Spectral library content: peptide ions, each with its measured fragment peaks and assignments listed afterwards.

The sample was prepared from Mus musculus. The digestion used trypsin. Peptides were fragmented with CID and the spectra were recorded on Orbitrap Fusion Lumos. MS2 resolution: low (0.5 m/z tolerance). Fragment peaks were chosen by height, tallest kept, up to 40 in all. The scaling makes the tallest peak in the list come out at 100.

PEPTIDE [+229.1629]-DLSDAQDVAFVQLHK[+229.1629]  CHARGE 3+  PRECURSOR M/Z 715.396
376.27[66] y1,
447.33[25],
487.89[38] b7²⁺,
513.36[100] y2,
514.35[33] y2 M+1,
523.58[25],
537.16[58] b8²⁺,
537.85[35],
572.99[94] b9²⁺,
626.39[43] y3,
639.46[76],
640.41[25],
644.39[36],
657.50[54],
660.39[40] b4,
661.64[53],
671.40[24],
680.07[24],
685.45[27],
687.44[39],
695.20[25],
696.11[22],
697.78[38],
699.45[28],
700.56[53],
701.53[30],
706.81[37],
730.63[22],
744.73[41],
753.72[53],
754.45[38] y4,
816.79[21] b13²⁺,
850.05[25],
885.23[31] b14²⁺,
974.45[27] b7,
975.45[22],
1073.52[21] b8,
1144.56[31] b9,
1145.64[21] b9 M+1,
1242.87[23]
Match confidence: 99%